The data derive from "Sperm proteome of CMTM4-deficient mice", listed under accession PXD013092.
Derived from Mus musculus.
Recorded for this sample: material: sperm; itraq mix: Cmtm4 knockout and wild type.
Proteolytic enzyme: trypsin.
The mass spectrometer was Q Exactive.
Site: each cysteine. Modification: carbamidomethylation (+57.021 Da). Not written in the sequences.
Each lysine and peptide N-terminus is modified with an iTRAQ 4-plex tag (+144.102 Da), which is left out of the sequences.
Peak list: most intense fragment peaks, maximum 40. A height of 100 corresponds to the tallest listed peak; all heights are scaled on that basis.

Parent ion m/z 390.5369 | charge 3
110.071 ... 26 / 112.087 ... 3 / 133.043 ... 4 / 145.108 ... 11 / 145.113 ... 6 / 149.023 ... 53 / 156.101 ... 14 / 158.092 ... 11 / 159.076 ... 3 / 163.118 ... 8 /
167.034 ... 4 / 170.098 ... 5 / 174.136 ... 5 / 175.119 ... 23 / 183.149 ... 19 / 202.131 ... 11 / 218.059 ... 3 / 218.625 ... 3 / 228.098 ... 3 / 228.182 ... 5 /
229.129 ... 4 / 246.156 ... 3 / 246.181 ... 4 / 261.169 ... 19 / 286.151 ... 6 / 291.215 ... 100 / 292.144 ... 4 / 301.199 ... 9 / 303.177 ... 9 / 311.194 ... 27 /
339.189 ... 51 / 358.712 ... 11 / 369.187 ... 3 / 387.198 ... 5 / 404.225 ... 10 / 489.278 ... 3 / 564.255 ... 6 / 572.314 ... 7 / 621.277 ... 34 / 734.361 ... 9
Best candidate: GHPLGCTGAR
Confidence: confident, 99%
Mods: only the fixed ones
Chemical formula: C45[13C]3H80N17[15N]O14S
Monoisotopic mass: 1168.5893 Da
Cleavages seen: 9 of 9
Neutral mass: 1168.589 Da
Cleavage: one end was not made by the enzyme
Labelled peaks:
110.071 ... 26 Imm-H / 112.087 ... 3 Imm-R-NH3 / 133.043 ... 4 Imm-C(cam) / 145.108 ... 11 whole tag / 145.113 ... 6 ? / 149.023 ... 53 ? / 156.101 ... 14 ? / 158.092 ... 11 y1-NH3 / 159.076 ... 3 int TG / 163.118 ... 8 ? /
167.034 ... 4 ? / 170.098 ... 5 b2++ / 174.136 ... 5 a1 / 175.119 ... 23 y1 / 183.149 ... 19 ? / 202.131 ... 11 b1 / 218.059 ... 3 int GC / 218.625 ... 3 b3++ / 228.098 ... 3 ? / 228.182 ... 5 ? /
229.129 ... 4 y2-NH3 / 246.156 ... 3 y2 / 246.181 ... 4 ? / 261.169 ... 19 ? / 286.151 ... 6 y3-NH3 / 291.215 ... 100 ? / 292.144 ... 4 ? / 301.199 ... 9 ? / 303.177 ... 9 y3 / 311.194 ... 27 a2 /
339.189 ... 51 b2 / 358.712 ... 11 ? / 369.187 ... 3 ? / 387.198 ... 5 y4-NH3 / 404.225 ... 10 y4 / 489.278 ... 3 ? / 564.255 ... 6 y5 / 572.314 ... 7 ? / 621.277 ... 34 y6 / 734.361 ... 9 y7